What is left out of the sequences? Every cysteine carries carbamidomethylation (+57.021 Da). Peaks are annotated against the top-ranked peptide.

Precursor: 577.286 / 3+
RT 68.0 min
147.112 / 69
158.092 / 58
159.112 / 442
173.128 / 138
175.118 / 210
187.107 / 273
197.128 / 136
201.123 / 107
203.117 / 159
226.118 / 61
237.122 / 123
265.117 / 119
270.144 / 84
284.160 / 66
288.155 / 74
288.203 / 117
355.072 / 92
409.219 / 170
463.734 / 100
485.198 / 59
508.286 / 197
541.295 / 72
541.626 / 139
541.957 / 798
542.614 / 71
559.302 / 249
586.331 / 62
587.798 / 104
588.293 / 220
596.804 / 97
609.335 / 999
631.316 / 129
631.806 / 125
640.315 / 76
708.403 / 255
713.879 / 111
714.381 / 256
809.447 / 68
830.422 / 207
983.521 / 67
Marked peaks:
y1 +R: 175.118
y3 +AY: 409.219
y4 +V: 508.286
y5 +T: 609.335
y6 +V: 708.403
y7 +T: 809.447
y11++: 596.804
y12++ +S: 640.315
b2 +SV: 187.107
b3 +T: 288.155
y1-NH3: 158.092
y11-H2O++: 587.798
y11-NH3++: 588.293
y12-H2O++: 631.316
y12-NH3++: 631.806
b3-H2O: 270.144
a2: 159.112
int VT-CO: 173.128
int VT: 201.123
int TY-CO: 237.122
int TY: 265.117
int PDGNT: 485.198
Peptide: SVTYSPDGNTVTVAYR
Probability correct: 0.99
PTMs: none; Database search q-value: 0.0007

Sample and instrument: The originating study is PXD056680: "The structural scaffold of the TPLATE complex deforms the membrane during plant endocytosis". Taxon: Arabidopsis thaliana. Purified TPLATE complex crosslinked with DSSO in solution, reduced, alkylated, Trypsin/LysC digested; nanoLC on 50 cm μPAC C18 column, Orbitrap Fusion Lumos data-dependent acquisition with stepped HCD. The proteins had been digested by trypsin.